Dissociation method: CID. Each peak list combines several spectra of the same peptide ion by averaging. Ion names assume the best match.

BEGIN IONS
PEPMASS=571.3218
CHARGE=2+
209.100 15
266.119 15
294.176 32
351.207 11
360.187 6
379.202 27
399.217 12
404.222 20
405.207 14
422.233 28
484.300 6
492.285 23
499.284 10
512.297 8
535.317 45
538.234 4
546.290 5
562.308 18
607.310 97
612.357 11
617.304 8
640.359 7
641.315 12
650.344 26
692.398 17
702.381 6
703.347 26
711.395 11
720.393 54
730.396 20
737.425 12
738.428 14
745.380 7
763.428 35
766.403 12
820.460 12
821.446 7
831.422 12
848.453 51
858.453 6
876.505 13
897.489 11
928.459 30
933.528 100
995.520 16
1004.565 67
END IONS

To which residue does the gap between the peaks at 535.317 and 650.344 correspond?
Measured gap 115.027 versus residue mass 115.027: a match to aspartate (D).

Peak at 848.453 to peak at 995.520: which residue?
Spacing 147.067 -> phenylalanine (F), residue mass 147.068.

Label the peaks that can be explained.
294.176 y2 | 422.233 y3 | 535.317 y4 | 650.344 y5 | 763.428 y6 | 876.505 y7 | 933.528 y8 | 1004.565 y9 | 209.100 b2 | 266.119 b3 | 379.202 b4 | 492.285 b5 | 607.310 b6 | 720.393 b7 | 848.453 b8 | 995.520 b9 | 404.222 y3-H2O | 405.207 y3-NH3 | 702.381 b7-H2O | 831.422 b8-NH3 | 351.207 a4 | 692.398 a7 | 820.460 a8 | 562.308 precursor-H2O++ | 399.217 int. GIID

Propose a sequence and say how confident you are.
HAGIIDIQFK (confidence 0.99)

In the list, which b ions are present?
b2, b3, b4, b5, b6, b7, b8 and b9.

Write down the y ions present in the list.
y2, y3, y4, y5, y6, y7, y8 and y9.